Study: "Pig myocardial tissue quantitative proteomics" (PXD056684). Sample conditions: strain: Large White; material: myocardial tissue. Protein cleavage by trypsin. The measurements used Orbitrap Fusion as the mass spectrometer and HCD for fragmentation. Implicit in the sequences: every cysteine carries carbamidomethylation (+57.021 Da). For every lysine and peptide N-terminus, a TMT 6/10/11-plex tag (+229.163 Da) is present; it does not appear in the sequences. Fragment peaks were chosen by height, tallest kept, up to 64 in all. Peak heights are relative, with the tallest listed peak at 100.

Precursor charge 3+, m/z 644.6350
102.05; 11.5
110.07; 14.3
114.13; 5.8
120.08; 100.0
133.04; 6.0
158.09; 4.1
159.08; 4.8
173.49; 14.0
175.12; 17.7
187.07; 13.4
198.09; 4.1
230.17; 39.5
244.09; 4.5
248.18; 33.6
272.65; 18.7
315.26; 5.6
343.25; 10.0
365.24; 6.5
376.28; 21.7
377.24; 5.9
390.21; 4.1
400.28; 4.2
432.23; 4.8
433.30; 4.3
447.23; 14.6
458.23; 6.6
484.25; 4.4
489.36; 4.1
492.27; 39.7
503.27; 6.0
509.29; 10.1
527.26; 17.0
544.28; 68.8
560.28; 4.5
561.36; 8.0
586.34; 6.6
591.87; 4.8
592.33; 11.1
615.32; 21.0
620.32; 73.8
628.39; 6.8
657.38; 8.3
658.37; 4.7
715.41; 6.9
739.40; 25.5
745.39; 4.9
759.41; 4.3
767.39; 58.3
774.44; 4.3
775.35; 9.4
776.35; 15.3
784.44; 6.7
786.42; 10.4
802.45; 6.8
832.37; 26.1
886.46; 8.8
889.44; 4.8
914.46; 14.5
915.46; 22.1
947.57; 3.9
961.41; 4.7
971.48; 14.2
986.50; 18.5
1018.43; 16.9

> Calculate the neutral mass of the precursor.
Subtract 1.00728 from the m/z and multiply the result by 3: 1930.883 Da.

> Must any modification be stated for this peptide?
No reportable modification.

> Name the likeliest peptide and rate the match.
FDQFFGEGCAPGSQR 99%

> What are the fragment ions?
y1 = 175.12 | y3 = 390.21 | y4 = 447.23 | y5 = 544.28 | y5++ = 272.65 | y6 = 615.32 | y7 = 775.35 | y8 = 832.37 | y9 = 961.41 | y10 = 1018.43 | b1 = 377.24 | b2 = 492.27 | b3 = 620.32 | b4 = 767.39 | b5 = 914.46 | b6 = 971.48 | y1-NH3 = 158.09 | y5-NH3 = 527.26 | a3 = 592.33 | a4 = 739.40 | a5 = 886.46 | int. GE-CO = 159.08 | int. GE = 187.07 | int. DQ = 244.09 | imm(E) = 102.05 | imm(F) = 120.08 | imm(C(cam)) = 133.04 | cleaved tag = 230.17

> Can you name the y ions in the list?
y1, y3, y4, y5, y6, y7, y8, y9 and y10.

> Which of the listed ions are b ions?
b1, b2, b3, b4, b5 and b6.